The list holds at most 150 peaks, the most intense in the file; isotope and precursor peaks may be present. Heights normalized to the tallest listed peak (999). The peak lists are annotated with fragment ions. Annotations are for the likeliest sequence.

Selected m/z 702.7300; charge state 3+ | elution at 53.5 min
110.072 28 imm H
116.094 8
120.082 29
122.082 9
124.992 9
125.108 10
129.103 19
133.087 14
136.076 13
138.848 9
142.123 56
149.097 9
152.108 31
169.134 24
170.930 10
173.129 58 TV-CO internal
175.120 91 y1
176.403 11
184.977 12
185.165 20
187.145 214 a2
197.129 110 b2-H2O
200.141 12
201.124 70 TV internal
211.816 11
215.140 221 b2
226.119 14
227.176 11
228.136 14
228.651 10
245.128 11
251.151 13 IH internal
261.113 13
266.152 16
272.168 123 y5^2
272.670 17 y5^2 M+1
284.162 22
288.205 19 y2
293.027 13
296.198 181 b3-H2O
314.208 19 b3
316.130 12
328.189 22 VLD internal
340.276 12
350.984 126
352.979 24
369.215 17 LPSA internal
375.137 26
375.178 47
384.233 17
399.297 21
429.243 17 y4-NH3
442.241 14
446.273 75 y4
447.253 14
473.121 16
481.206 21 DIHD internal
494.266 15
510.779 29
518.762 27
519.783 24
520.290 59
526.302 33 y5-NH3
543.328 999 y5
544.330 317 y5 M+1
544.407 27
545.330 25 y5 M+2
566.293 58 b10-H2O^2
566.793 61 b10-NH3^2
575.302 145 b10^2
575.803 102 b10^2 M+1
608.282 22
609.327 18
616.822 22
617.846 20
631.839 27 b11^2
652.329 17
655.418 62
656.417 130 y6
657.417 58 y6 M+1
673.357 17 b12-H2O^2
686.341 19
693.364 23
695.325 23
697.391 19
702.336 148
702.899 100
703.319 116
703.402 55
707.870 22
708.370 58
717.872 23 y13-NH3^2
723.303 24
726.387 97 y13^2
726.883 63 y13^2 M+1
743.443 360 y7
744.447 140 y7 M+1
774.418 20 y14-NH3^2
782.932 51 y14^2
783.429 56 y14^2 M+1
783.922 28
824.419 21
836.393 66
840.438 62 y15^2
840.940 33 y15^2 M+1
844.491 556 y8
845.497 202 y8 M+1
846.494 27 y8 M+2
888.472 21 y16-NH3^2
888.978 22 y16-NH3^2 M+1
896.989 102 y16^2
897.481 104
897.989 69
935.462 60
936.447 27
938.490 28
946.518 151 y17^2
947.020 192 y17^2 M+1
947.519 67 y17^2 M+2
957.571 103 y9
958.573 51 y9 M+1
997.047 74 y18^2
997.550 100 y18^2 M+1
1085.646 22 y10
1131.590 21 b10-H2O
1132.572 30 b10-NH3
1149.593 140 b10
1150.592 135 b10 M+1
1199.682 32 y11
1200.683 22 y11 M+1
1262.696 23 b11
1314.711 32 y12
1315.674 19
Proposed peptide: LTVLDIHDNQLTSLPSAIR (secure, 99%)
Formula: C92H156N26O30; Theoretical neutral mass: 2105.1481 Da; Backbone bonds with an ion: 17 of 18

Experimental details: Species of origin: Homo sapiens. Peptides were fragmented with HCD.